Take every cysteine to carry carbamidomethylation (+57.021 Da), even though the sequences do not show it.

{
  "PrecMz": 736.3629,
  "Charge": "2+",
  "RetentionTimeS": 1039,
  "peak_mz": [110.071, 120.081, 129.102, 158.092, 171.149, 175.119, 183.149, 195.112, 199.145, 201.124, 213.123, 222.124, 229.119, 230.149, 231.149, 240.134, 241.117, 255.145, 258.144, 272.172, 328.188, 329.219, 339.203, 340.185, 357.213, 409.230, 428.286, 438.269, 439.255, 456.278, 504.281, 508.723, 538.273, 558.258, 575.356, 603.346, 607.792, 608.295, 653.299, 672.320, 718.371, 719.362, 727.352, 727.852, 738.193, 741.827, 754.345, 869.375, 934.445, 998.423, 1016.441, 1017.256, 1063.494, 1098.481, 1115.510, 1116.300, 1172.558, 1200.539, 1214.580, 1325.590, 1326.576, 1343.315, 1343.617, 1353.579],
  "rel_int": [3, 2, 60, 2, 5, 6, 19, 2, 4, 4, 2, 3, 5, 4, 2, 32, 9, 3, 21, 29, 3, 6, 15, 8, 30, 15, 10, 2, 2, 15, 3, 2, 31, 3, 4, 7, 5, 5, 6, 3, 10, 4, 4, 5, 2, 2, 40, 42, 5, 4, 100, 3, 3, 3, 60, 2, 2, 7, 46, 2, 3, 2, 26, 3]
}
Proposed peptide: KEVVFDTDEHPR [very high, 99%]
PTMs: none | Formula: C64H98N18O22 | Calculated monoisotopic mass: 1470.7103 Da | Intensity explained: 85% | Organism: Pseudoramibacter alactolyticus
Ions assigned: 175.119 y_1, 272.172 y_2, 409.230 y_3, 538.273 y_4, 653.299 y_5, 754.345 y_6, 869.375 y_7, 1016.441 y_8, 508.723 y_8++, 1115.510 y_9, 558.258 y_9++, 1214.580 y_10, 607.792 y_10++, 1343.617 y_11, 672.320 y_11++, 258.144 b_2, 357.213 b_3, 456.278 b_4, 603.346 b_5, 718.371 b_6, 934.445 b_8, 1063.494 b_9, 1200.539 b_10, 158.092 y_1-NH3, 255.145 y_2-NH3, 998.423 y_8-H2O, 1098.481 y_9-NH3, 240.134 b_2-H2O, 241.117 b_2-NH3, 339.203 b_3-H2O, 340.185 b_3-NH3, 438.269 b_4-H2O, 439.255 b_4-NH3, 230.149 a_2, 329.219 a_3, 428.286 a_4, 575.356 a_5, 1172.558 a_10, 727.352 prec-H2O++, 727.852 prec-NH3++, 171.149 internal VV-CO, 199.145 internal VV, 201.124 internal EV-CO, 229.119 internal EV, 328.188 internal EVV, 110.071 imm H, 120.081 imm F, 608.295 y_10++ iso1

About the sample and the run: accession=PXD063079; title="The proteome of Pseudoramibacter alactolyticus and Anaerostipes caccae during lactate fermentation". The study's record names Anaerostipes caccae and Pseudoramibacter alactolyticus. Sample details: material: cells; time: mid-exponential phase. Protein cleavage by trypsin. Instrument used: Q Exactive. Fragmentation used: HCD.